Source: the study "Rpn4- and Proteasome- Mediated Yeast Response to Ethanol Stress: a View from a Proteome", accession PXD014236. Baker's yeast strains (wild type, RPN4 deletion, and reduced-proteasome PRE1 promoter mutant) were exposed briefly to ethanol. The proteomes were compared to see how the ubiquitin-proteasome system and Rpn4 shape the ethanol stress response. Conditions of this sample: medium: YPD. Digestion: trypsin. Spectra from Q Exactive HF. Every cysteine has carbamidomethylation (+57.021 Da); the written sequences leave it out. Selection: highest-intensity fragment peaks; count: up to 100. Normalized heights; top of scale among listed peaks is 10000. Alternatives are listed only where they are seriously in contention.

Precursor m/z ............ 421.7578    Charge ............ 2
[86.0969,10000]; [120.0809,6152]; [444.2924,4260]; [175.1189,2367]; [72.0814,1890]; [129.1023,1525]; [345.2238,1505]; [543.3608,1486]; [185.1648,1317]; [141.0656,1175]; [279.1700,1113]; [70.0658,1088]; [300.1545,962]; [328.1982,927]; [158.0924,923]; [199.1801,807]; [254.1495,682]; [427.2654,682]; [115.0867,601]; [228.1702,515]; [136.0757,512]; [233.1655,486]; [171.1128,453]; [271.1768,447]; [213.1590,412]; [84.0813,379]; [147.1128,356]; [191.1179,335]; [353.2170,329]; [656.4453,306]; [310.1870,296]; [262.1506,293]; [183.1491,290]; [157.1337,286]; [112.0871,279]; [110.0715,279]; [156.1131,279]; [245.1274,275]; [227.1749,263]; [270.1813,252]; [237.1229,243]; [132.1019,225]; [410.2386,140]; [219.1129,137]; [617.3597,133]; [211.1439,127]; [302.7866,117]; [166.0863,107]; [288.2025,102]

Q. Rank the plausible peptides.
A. ADLVVGLR, probability 0.99

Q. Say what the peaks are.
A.
72.08 immonium V
86.10 immonium L/I
112.09 immonium R-NH3
158.09 y(1)-NH3
171.11 internal GL
175.12 y(1)
185.16 internal LV-CO
213.16 internal LV
270.18 internal VGL
271.18 y(2)-NH3
288.20 y(2)
300.15 b(3)
328.20 y(3)-NH3
345.22 y(3)
427.27 y(4)-NH3
444.29 y(4)
543.36 y(5)
656.45 y(6)